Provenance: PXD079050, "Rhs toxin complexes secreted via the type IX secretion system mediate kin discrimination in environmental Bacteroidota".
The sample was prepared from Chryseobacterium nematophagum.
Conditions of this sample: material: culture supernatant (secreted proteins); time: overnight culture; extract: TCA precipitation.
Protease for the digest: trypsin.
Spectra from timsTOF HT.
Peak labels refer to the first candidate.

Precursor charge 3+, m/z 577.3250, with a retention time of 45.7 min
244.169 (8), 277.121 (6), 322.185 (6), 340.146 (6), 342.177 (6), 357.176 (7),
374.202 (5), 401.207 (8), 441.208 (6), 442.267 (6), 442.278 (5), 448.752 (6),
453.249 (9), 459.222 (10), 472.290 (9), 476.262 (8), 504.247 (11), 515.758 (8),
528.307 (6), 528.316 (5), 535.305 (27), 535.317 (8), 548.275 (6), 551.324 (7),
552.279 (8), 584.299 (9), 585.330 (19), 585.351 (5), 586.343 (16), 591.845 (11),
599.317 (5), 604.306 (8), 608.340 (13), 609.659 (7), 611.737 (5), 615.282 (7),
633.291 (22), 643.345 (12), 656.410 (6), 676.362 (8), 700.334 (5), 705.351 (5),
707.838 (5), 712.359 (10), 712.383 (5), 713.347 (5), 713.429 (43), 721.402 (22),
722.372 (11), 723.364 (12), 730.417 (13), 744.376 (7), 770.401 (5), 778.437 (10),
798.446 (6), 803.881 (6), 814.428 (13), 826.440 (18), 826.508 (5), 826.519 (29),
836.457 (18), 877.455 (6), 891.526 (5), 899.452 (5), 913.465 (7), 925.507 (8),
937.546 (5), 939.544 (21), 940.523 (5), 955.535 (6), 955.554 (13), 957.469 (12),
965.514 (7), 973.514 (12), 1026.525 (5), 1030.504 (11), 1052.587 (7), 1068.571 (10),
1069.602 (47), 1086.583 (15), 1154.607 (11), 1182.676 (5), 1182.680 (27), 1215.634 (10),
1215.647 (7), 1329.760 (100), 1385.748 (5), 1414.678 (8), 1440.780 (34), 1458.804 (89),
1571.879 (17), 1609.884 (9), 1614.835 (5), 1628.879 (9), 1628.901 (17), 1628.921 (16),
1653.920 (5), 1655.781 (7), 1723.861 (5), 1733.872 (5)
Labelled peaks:
- 244.169: y2 +PK
- 528.316: y5 +GNI
- 585.330: y6 +G
- 713.429: y7 +K
- 826.519: y8 +I
- 955.554: y9 +E
- 1069.602: y10 +N
- 535.305: y10^2
- 1182.680: y11 +I
- 591.845: y11^2
- 1329.760: y12 +F
- 1458.804: y13 +E
- 1571.879: y14 +L
- 1628.901: y15 +G
- 401.207: b4
- 548.275: b5 +F
- 937.546: y9-H2O
- 1052.587: y10-NH3
- 1440.780: y13-H2O
- 721.402: y13-NH3^2
- 643.345: b6-H2O
- 277.121: int EF
- 342.177: int GGNI
- 357.176: int INE
- 504.247: int EFIN
Rank 1: TGLEFINEIKGGNIPK
Estimated confidence: 99%
Molecular formula: C78H128N20O24
Precursor mass error: +7.0 ppm
Share of listed intensity explained: 48%
Bond coverage: 12 of 15
Neutral mass: 1728.953 Da
Residues whose order the peaks leave open: G12-I14, P15-K16